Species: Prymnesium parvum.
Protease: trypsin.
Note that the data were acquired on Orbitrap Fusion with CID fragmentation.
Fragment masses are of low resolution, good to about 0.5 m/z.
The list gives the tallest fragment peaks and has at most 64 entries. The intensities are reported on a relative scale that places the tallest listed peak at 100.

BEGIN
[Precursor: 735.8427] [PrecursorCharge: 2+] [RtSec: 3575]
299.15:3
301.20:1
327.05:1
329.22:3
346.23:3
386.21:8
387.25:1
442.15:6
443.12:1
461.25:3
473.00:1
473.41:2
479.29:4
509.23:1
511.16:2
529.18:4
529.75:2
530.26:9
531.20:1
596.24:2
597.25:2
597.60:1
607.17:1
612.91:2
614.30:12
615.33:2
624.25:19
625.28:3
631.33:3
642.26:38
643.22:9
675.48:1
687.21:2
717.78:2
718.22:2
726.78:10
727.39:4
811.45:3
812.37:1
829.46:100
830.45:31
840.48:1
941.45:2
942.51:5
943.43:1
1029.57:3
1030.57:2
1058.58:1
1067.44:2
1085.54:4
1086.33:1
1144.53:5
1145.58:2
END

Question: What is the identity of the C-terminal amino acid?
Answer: Arginine (R).

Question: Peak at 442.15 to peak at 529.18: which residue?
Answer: Gap: 87.03 | Match: serine (S) | Residue mass: 87.03

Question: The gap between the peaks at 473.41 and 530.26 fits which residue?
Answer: The step is 56.85; glycine (G) has residue mass 57.02 and matches it.

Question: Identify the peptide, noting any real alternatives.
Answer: YYDSLPTTGSPGGR (0.99)

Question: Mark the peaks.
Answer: y4 (386.21), y5 (473.41), y6 (530.26), y7 (631.33), y9 (829.46), y10 (942.51), y11 (1029.57), y12 (1144.53), b3 (442.15), b4 (529.18), b5 (642.26), b8 (941.45), b10 (1085.54), y9-18 (811.45), b5-18 (624.25), a2 (299.15), a5 or y7-17 (614.30), prec-18(2+) (726.78), y4+i (387.25), b3+i (443.12), y6+i (531.20), b5+i (643.22), y9+i (830.45), y10+i (943.43), y11+i (1030.57), y12+i (1145.58)

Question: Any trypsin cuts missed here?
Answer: No missed cleavages.